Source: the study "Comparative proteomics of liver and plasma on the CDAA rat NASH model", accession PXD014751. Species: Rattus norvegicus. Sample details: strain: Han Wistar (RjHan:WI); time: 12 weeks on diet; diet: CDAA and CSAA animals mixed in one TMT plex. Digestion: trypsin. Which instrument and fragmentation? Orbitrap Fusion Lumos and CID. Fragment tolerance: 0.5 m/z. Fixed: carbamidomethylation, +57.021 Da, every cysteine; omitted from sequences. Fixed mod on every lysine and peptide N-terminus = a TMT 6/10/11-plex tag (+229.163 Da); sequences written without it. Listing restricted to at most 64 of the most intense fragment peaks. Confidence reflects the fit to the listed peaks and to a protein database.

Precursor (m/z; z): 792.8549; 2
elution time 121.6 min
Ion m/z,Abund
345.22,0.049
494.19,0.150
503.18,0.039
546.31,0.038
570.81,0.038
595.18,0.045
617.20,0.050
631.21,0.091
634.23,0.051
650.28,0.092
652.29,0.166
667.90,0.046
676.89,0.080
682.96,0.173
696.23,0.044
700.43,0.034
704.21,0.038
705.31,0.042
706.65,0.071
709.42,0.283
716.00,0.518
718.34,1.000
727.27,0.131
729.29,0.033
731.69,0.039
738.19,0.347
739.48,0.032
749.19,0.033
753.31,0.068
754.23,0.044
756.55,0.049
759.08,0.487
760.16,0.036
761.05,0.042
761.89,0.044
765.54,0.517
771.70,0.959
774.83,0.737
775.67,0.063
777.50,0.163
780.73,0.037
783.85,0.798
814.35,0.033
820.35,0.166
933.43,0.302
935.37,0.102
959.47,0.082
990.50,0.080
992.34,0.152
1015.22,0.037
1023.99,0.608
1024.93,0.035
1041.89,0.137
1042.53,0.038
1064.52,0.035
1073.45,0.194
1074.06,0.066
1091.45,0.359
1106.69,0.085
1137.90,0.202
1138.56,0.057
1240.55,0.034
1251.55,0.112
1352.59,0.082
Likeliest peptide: DGTM[Oxidation]DPAGTCTTL 99%
Modifications: oxidation on M4
Elemental formula: C60[13C]4H106N15[15N]O26S2
Mass error: -3.6 ppm
Explained intensity: 27%
Backbone bonds with an ion: 9 of 12
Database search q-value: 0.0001
Taxon: Rattus norvegicus
Neutral mass: 1583.695 Da
Peptide ends: one end was not made by the enzyme
Annotated peaks: y(4) (494.19); y(5) (595.18); y(6) (652.29); y(8) (820.35); y(9) (935.37); y(12) (1240.55); b(1) (345.22); b(3) (503.18); b(4) (650.28); b(7) (933.43); b(8) (990.50); b(9) (1091.45); b(10) (1251.55); b(11) (1352.59); y(6)-H2O (634.23); y(7)-H2O (705.31); y(10)-H2O (1064.52); b(9)-H2O (1073.45); parent-H2O++ (783.85)